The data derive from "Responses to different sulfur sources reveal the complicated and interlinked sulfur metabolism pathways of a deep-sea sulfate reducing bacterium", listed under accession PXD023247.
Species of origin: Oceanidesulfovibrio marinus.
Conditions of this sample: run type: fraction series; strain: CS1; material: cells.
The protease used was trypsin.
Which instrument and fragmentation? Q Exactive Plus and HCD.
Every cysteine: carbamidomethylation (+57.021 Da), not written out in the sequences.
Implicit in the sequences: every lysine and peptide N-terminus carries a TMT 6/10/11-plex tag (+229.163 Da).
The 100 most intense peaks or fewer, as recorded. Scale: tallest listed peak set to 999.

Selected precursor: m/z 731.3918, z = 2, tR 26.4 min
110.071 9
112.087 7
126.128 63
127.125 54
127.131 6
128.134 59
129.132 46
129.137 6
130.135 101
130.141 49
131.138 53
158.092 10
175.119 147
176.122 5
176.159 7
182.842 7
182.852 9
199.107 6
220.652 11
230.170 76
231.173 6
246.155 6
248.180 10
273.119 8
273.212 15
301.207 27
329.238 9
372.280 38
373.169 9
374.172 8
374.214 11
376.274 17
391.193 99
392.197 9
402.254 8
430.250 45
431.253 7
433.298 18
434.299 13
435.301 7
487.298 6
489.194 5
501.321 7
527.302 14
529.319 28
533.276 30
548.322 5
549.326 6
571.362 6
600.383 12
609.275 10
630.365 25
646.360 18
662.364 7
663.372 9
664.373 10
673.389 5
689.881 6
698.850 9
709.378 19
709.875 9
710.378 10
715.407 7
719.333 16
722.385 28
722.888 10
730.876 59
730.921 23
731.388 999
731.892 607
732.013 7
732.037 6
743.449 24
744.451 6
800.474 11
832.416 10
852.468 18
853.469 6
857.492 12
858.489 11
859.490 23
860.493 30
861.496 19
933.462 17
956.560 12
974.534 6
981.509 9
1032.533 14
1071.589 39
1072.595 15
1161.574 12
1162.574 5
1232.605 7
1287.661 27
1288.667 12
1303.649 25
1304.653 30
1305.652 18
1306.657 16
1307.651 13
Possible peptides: {"AEVTLGGVDTDR": 0.99}
Modified residues: only the fixed ones; Monoisotopic mass: 1460.7674 Da; Mass error: +1.1 ppm; Share of listed intensity explained: 80%; Backbone bonds with an ion: 10 of 11; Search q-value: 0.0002; Source protein: NAD(P)/FAD-dependent oxidoreductase (E8L03_11125, A0ABX6NGP9); Protein positions: 340-351; Taxon: Oceanidesulfovibrio marinus; Neutral mass: 1460.769 Da; Stretches of unproven order: T10-D11
Matched peaks: 175.119: y1+, 391.193: y3+, 719.333: y7+, 832.416: y8+, 933.462: y9+, 1032.533: y10+, 1161.574: y11+, 301.207: b1+, 430.250: b2+, 529.319: b3+, 630.365: b4+, 743.449: b5+, 800.474: b6+, 857.492: b7+, 956.560: b8+, 1071.589: b9+, 1287.661: b11+, 158.092: y1-NH3+, 273.119: y2-NH3+, 489.194: y4-NH3+, 273.212: a1+, 402.254: a2+, 501.321: a3+, 722.385: p-H2O++, 731.388: p++, 373.169: internal GVDT, 112.087: immonium R-NH3, 230.170: whole tag, 126.128: tag reporter, 127.125: tag reporter, 127.131: tag reporter, 128.134: tag reporter, 129.132: tag reporter, 129.137: tag reporter, 130.135: tag reporter, 130.141: tag reporter, 131.138: tag reporter, 176.122: y1+ M+1, 231.173: whole tag M+1, 392.197: y3+ M+1, 431.253: b2+ M+1, 722.888: p-H2O++ M+1, 731.892: p++ M+1, 744.451: b5+ M+1, 858.489: b7+ M+1, 1072.595: b9+ M+1, 1162.574: y11+ M+1, 1288.667: b11+ M+1